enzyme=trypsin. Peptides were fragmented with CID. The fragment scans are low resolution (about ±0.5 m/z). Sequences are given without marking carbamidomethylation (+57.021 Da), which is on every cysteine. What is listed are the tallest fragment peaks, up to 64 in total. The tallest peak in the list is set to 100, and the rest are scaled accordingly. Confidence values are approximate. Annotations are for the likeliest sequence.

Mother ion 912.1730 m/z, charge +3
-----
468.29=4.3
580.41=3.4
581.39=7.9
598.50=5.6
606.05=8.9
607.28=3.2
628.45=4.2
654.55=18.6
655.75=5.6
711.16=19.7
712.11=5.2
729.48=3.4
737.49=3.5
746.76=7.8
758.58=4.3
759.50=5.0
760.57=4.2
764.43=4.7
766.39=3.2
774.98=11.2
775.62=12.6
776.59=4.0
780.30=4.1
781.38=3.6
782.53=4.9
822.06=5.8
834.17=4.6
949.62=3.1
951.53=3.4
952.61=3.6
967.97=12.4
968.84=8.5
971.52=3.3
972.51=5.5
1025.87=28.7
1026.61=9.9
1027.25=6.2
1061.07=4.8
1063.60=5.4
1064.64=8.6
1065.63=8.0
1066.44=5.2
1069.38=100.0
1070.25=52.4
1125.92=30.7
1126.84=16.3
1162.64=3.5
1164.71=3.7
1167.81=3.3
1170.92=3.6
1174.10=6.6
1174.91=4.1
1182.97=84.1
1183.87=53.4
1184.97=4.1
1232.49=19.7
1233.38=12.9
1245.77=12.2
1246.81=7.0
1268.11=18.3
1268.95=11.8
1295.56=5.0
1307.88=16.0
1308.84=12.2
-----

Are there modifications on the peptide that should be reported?
No, none to report.

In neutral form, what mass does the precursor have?
2733.497 Da, the result of (m/z minus 1.00728) times 3.

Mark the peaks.
628.45 y6+ | 606.05 y11++ | 1307.88 y12+ +P | 654.55 y12++ | 711.16 y13++ +L | 774.98 y15++ +GA | 967.97 y19++ | 1025.87 y20++ +D | 1069.38 y21++ +S | 1125.92 y22++ +L | 1182.97 y23++ +N | 1232.49 y24++ +V | 1268.11 y25++ +A | 598.50 b6+ | 580.41 b6-H2O+ | 581.39 b6-NH3+ | 1308.84 y12+ isotope

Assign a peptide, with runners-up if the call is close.
SLAVNLSDIAAMGALPHFAQVSLALPK
Estimated confidence: 99%